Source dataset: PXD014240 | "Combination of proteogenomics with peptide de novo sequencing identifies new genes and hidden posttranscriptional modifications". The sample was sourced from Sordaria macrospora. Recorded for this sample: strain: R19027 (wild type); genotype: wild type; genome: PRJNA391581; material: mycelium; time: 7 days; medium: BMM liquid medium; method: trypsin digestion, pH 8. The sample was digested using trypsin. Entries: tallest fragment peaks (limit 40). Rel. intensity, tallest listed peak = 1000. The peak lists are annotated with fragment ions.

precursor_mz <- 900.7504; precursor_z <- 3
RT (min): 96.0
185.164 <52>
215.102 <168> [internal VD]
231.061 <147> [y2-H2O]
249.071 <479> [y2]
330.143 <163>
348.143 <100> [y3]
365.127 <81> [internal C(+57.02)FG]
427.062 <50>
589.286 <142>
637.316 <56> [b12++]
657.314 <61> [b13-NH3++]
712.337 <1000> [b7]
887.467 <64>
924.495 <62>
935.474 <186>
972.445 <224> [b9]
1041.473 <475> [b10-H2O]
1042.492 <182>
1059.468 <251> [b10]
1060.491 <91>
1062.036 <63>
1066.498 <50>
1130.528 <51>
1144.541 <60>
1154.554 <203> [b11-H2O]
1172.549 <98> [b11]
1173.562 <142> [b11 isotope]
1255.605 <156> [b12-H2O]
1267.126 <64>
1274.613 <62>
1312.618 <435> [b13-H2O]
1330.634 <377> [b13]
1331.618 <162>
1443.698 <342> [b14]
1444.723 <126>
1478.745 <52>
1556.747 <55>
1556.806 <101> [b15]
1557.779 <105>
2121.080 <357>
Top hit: RPASNADPYSITGIIMETC(+57.02)FGAVDD (probable)
Mods: carbamidomethylation on C19; Precursor error: +3.2 ppm; Bond coverage: 10 of 24; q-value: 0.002; Specificity: one end was not made by the enzyme